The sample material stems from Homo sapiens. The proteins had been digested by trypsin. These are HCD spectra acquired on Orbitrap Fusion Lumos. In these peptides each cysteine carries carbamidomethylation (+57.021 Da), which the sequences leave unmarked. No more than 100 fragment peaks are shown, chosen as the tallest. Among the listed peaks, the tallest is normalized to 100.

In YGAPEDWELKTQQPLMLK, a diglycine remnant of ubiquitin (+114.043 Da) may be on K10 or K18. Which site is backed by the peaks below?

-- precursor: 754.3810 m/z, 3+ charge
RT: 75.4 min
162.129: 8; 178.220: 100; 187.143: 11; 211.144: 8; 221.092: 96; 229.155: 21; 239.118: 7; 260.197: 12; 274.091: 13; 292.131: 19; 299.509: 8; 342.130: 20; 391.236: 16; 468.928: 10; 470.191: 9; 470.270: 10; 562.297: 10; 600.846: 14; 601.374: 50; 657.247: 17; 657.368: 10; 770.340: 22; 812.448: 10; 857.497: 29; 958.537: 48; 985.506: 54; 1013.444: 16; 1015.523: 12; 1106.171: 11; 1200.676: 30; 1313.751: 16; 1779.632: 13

YGAPEDWELK(gg)TQQPLMLK, modified at K10. With the modification on K10 there is a fit to y5 at 601.374, y7 at 857.497 and y8 at 958.537; with it on K18 there is not.

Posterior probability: 99%
Annotation:
221.092,b2
985.506,y15++
601.374,y5
958.537,y8
1200.676,y9
857.497,y7
770.340,internal PEDWEL
342.130,internal PED
292.131,b3
657.247,internal PEDWE
1313.751,y10
391.236,y3
600.846,y9++
260.197,y2
211.144,internal PL